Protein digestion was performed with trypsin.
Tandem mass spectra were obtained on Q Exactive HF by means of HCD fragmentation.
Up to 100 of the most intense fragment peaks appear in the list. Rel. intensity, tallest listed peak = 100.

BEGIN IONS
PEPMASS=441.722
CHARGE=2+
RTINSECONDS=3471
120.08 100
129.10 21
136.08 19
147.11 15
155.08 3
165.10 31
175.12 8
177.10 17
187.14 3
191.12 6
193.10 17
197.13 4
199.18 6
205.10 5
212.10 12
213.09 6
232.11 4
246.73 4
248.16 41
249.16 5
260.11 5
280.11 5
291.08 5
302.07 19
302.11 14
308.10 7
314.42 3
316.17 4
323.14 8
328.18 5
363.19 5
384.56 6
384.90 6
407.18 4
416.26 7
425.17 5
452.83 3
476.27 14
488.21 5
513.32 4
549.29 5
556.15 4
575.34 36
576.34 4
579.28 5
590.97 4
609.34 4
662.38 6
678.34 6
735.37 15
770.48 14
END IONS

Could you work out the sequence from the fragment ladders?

Converting the precursor at m/z 441.722 (2+) to neutral mass gives 881.429 Da.

y ions in order from the C-terminus, measured from water plus a proton (19.018):
y1 147.11: +128.09 = K
y2 248.16: +101.05 = T
y3 363.19: +115.03 = D
y4 476.27: +113.08 = L/I
y5 575.34: +99.07 = V
y6 735.37: +160.03 = C(+57.02)
Taking the last y ion from MH+ leaves 147.07 = F

Series: b; read from: N-terminus; start: a proton (1.007):
b2 308.10: +307.09 = a gap that fits C(+57.02) + F (order open)
b3 407.18: +99.08 = V

Record: peptide FC[Carbamidomethyl]VLDTK, matched; mass 881.432 Da, calculated. Note that the steps do not separate L from I.

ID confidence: 0.99
Peak identities: 120.08 (F immonium), 129.10 (y1-18), 147.11 (y1), 232.11 (int C[Carbamidomethyl]V-28), 248.16 (y2), 260.11 (int C[Carbamidomethyl]V), 280.11 (a2), 308.10 (b2), 328.18 (int VLD), 363.19 (y3), 407.18 (b3), 476.27 (y4), 575.34 (y5), 735.37 (y6)